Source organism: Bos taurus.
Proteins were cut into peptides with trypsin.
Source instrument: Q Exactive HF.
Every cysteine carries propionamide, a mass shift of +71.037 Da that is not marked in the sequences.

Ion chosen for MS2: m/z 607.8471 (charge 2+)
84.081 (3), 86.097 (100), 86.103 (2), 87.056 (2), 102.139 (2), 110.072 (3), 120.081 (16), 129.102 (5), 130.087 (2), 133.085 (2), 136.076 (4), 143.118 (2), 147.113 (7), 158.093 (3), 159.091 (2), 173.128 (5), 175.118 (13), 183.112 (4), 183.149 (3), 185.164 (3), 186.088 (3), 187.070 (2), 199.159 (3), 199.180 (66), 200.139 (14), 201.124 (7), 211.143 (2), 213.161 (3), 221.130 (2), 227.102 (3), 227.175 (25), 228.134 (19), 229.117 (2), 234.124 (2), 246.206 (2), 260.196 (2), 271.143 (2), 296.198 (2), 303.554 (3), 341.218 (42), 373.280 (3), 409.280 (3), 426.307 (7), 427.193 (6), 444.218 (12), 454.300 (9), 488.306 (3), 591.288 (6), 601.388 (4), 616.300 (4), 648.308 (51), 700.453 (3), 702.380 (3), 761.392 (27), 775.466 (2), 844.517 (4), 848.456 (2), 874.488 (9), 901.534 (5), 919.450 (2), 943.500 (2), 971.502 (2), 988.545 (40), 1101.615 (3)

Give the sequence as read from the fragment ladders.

The neutral mass of the precursor (m/z 607.8471, 2+) is 1213.680 Da.

y series, reading in from the C-terminus, initial value water plus a proton (19.018):
y1 175.118: +156.100 = R
y? 444.218: +269.100 = a gap of unknown composition
y? 591.288: +147.070 = F
y? 648.308: +57.020 = G
y? 761.392: +113.084 = L/I
MH+ minus the last y ion: 453.29 = a gap of unknown composition

The b-ion series, read from the N-terminus, with a start of 1.007 (one proton):
b2 227.175: +226.168 = perhaps L/I + L/I
b3 341.218: +114.043 = N
b4 454.300: +113.082 = L/I

That gives [226.168 Da]NLLGF[269.100 Da]R; these steps do not settle the rest. Any L could be I.

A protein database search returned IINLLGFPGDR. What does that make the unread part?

- II: calculated 226.168, observed 226.168
- PGD: calculated 269.101, observed 269.100
Its calculated mass is 1213.682 Da, and the precursor gives 1213.680.

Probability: 0.99
Annotated peaks: {"imm. L/I": 86.097, "imm. N": 87.056, "imm. F": 120.081, "y1-NH3": 158.093, "y1": 175.118, "a2": 199.180, "int(IN-CO)": 200.139, "b2": 227.175, "int(IN)": 228.134, "b3": 341.218, "a4": 426.307, "y4-NH3": 427.193, "y4": 444.218, "b4": 454.300, "y5": 591.288, "y6": 648.308, "y7": 761.392, "y9-NH3": 971.502}
Probable second peptide in the scan: LLSGGSVLDIIK, charge 2, m/z 607.87; its peaks: y1 147.113, y2 260.196, y3 373.280, y4 488.306, y5 601.388, y8 844.517, y9 901.534